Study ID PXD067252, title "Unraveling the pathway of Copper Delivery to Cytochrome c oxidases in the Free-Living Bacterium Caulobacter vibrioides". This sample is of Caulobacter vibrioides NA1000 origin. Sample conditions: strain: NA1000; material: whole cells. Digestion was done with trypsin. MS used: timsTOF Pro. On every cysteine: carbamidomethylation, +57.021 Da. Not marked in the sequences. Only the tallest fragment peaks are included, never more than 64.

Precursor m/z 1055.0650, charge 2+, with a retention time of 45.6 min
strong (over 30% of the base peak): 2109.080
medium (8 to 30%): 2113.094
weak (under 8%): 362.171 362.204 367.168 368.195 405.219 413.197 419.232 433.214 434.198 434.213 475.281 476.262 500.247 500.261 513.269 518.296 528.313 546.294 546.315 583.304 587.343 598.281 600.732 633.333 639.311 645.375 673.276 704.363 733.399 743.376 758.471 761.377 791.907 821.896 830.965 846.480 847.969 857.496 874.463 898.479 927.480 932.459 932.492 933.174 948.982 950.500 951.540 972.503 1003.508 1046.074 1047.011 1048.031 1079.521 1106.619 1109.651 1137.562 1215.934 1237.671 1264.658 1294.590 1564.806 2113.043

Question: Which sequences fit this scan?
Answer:
* FVDAISQIEGGYALVAITNK - confident

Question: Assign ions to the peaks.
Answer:
m/z 362.171: b3
m/z 362.204: y3
m/z 433.214: b4
m/z 475.281: y4
m/z 518.296: a5
m/z 528.313: y5-H2O
m/z 546.294: b5
m/z 546.315: y5
m/z 633.333: b6
m/z 743.376: b7-H2O
m/z 758.471: y7
m/z 761.377: b7
m/z 874.463: b8
m/z 1003.508: b9
m/z 1046.074: p-H2O^2+
m/z 1106.619: y11

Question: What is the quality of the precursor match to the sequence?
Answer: With a calculated m/z of 1055.0650, the error comes to 0.0 ppm.

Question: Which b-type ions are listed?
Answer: b3, b4, b5, b6, b7, b8 and b9.